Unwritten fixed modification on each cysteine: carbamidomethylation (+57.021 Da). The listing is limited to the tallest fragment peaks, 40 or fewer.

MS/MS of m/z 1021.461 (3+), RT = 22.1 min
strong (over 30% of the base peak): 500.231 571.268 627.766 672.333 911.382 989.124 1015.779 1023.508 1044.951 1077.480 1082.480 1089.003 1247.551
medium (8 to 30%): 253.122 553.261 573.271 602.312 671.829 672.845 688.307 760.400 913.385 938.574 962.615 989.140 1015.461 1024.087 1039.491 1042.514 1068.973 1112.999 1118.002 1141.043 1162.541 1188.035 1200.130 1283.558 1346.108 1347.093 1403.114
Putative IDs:
#1 EELQANGSAPAADKEEPAAAGSGAAS[Phospho]PSAAEK [50%]
#2 EELQANGSAPAADKEEPAAAGS[Phospho]GAASPSAAEK [5%]
The doubt is over which residue is modified.
Neutral mass: 3061.361 Da
Fragment assignments for the first candidate:
| m/z | ion |
|---|---|
| 911.38 | y(9)+ |
| 500.23 | b(4)+ |
| 571.27 | b(5)+ |
| 627.77 | y(14)++ |
| 1015.78 | precursor-NH3+++ |
| 1015.46 | precursor-H2O+++ |
| 553.26 | b(5)-H2O+ |
| 602.31 | y(6)+ |

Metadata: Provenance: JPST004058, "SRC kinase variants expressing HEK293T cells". The sample derives from Homo sapiens. Recorded for this sample: strain: HEK293T; material: cell lysate; extract: TiO2 phosphopeptide enrichment. Enzyme: trypsin.